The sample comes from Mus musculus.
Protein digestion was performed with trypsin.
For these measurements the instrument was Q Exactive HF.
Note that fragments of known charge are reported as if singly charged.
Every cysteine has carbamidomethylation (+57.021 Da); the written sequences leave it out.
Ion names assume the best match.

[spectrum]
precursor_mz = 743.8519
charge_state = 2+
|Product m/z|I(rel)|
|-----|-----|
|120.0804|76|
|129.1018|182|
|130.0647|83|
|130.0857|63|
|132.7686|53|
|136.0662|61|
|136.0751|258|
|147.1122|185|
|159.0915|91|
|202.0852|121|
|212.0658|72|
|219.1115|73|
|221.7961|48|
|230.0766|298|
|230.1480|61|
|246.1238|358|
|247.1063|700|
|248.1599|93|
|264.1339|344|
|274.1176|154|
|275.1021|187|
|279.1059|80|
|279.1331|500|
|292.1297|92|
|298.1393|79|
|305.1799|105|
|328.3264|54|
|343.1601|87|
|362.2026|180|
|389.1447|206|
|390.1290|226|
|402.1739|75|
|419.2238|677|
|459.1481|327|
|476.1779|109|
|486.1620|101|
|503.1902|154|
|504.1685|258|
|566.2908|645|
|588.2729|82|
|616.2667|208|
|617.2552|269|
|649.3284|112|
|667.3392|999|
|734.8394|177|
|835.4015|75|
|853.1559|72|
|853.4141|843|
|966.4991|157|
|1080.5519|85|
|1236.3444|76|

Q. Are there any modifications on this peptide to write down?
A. No, none to report.

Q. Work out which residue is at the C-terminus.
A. Lysine, i.e. K.

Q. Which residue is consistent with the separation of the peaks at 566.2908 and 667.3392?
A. For a gap of 101.0484, the match is threonine (T), with residue mass 101.0477.

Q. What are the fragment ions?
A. y1 +K at 147.1122; y2 +T at 248.1599; y3 +G at 305.1799; y4 +G at 362.2026; y5 +G at 419.2238; y6 +F at 566.2908; y7 +T at 667.3392; y8 +W at 853.4141; b2 +QY at 292.1297; y1-H2O at 129.1018; y1-NH3 at 130.0857; y2-H2O at 230.1480; y7-H2O at 649.3284; y8-H2O at 835.4015; b2-H2O at 274.1176; b2-NH3 at 275.1021; b6-H2O at 616.2667; b6-NH3 at 617.2552; a2 at 264.1339; parent-H2O^2 at 734.8394; int. ASSP at 343.1601; immonium F at 120.0804; immonium Y at 136.0751; immonium W at 159.0915

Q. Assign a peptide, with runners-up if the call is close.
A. QYASSPWTFGGGTK
Confidence: 0.99

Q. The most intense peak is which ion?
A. Ion: y7. m/z: 667.3392. Corresponds to the last 7 residues (TFGGGTK), charge 1+.